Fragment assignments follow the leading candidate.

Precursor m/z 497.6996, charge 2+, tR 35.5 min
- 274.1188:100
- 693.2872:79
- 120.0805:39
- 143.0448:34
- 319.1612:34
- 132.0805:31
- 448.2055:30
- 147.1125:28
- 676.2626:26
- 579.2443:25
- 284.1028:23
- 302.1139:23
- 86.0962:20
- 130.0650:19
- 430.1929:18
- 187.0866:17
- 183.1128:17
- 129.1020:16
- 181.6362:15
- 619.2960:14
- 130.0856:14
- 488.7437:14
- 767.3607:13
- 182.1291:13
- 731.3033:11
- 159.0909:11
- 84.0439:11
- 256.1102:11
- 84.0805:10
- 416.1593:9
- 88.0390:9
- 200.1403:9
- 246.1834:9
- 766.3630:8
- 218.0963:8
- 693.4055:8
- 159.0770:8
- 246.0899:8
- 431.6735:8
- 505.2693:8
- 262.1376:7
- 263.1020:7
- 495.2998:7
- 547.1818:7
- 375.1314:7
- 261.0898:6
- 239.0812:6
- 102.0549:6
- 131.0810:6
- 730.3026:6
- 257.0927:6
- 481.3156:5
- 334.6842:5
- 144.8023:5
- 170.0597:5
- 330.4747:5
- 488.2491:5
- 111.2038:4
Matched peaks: imm E-H2O (84.0439) | imm K-NH3 (84.0805) | a1 (88.0390) | imm E (102.0549) | y1-H2O (129.1020) | y1-NH3 (130.0856) | y1 (147.1125) | imm W (159.0909) | int(NM-CO) (218.0963) | int(NM) (246.0899) | int(ME) (261.0898) | y2 (262.1376) | a2 (274.1188) | b2-H2O (284.1028) | b2 (302.1139) | y3 (319.1612) | int(NME) (375.1314) | b3 (416.1593) | y4-H2O (430.1929) | y7-NH3++ (431.6735) | y4 (448.2055) | y5 (579.2443) | y6-NH3 (676.2626) | y6 (693.2872)
Putative peptide: DWNMEGDK
How sure: high
Also possible: none
Molecular formula: C41H59N11O16S | Intensity explained: 56% | Bond coverage: 6 of 7 | Precursor neutral mass: 993.385 Da

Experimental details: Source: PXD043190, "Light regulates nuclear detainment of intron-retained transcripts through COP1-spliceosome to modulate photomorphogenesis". In terms of species, the sample is from Arabidopsis thaliana. The enzyme used for digestion was trypsin. Peptides were fragmented with HCD and the spectra were recorded on Orbitrap Fusion.